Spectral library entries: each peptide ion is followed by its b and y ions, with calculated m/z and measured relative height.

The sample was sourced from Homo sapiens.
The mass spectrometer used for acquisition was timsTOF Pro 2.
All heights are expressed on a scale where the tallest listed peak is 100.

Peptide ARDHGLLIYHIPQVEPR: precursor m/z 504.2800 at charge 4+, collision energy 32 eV
BEGIN PEAKS
272.172 88 y2,
325.672 71 b6++,
363.201 45 y6++,
382.214 62 b7++,
438.756 49 b8++,
480.231 29 b4,
488.272 16 y8++,
500.283 51 y4,
537.253 5 b5,
588.817 62 b10++,
628.341 45 y5,
650.337 33 b6,
725.394 100 y6,
739.430 42 y12++,
763.421 58 b7,
838.478 51 y7,
876.505 25 b8,
975.537 49 y8,
1039.568 37 b9,
1289.711 31 b11
END PEAKS

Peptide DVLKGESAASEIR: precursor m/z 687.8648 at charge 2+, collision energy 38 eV
BEGIN PEAKS
215.103 15 b2,
288.203 18 y2,
328.187 17 b3,
417.246 5 y3,
456.282 16 b4,
504.278 22 y4,
513.303 5 b5,
575.315 4 y5,
642.346 21 b6,
646.352 28 y6,
729.378 8 b7,
733.384 33 y7,
800.415 22 b8,
862.427 17 y8,
871.452 12 b9,
919.448 100 y9,
1047.543 17 y10,
1087.527 25 b11,
1160.627 11 y11,
1200.611 9 b12
END PEAKS

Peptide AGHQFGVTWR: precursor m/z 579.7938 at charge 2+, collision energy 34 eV
BEGIN PEAKS
266.125 75 b3,
361.198 55 y2,
394.183 56 b4,
541.252 52 b5,
561.314 37 y4,
598.273 47 b6,
618.336 44 y5,
697.342 45 b7,
765.404 44 y6,
798.389 42 b8,
893.463 100 y7,
1087.543 49 y9
END PEAKS

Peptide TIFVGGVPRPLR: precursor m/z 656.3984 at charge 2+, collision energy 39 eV
BEGIN PEAKS
215.139 100 b2,
362.207 67 b3,
385.256 82 y3,
638.410 38 y5,
737.478 50 y6,
794.500 7 y7,
851.521 91 y8,
950.589 50 y9,
1097.658 59 y10,
1137.678 24 b11
END PEAKS

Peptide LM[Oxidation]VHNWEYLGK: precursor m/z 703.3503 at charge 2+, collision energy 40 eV
BEGIN PEAKS
261.127 46 b2,
317.218 60 y3,
480.282 88 y4,
497.254 100 b4,
609.324 51 y5,
611.297 26 b5,
795.404 44 y6,
909.446 54 y7,
926.419 61 b7,
1046.505 8 y8,
1089.482 64 b8,
1202.566 43 b9
END PEAKS

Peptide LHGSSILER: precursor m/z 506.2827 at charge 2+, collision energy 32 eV
BEGIN PEAKS
304.162 21 y2,
482.236 8 b5,
595.320 10 b6,
617.362 24 y5,
704.394 25 y6,
761.415 100 y7,
837.446 23 b8,
898.474 8 y8
END PEAKS

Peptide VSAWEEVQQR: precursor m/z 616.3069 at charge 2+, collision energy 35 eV
BEGIN PEAKS
258.145 31 b3,
303.178 29 y2,
431.236 44 y3,
530.305 72 y4,
573.267 43 b5,
659.347 51 y5,
702.309 41 b6,
788.390 100 y6,
974.469 51 y7,
1045.506 45 y8,
1132.538 33 y9
END PEAKS

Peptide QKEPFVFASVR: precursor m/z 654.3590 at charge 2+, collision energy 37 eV
BEGIN PEAKS
257.161 36 b2,
361.219 38 y3,
386.203 54 b3,
432.257 36 y4,
579.325 85 y5,
678.393 68 y6,
825.462 40 y7,
876.461 41 b7,
922.515 100 y8,
947.499 26 b8,
1051.557 31 y9,
1179.652 14 y10
END PEAKS

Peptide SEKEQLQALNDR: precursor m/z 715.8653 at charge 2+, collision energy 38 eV
BEGIN PEAKS
345.177 16 b3,
404.189 46 y3,
474.219 17 b4,
517.273 23 y4,
588.310 17 y5,
602.278 17 b5,
715.362 12 b6,
716.369 100 y6,
829.453 15 y7,
843.421 24 b7,
914.458 14 b8,
957.511 24 y8,
1027.542 16 b9,
1086.554 12 y9,
1214.649 14 y10,
1256.612 6 b11
END PEAKS